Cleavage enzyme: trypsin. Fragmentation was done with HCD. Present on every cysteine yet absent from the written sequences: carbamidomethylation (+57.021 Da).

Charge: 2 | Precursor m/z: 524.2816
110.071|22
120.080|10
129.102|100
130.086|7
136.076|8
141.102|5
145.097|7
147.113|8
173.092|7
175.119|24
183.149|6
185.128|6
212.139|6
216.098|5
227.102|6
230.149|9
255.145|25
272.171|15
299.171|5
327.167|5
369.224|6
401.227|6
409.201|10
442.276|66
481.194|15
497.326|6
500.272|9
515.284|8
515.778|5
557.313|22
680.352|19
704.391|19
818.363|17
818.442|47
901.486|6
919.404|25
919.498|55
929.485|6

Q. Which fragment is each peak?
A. y1 at 175.119, y2 at 272.171, y4 at 442.276, b2 at 230.149, y2-NH3 at 255.145, b2-H2O at 212.139, b3-NH3 at 327.167, Imm-F at 120.080

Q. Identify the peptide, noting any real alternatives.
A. KTNFDGLPR (prob. 99%)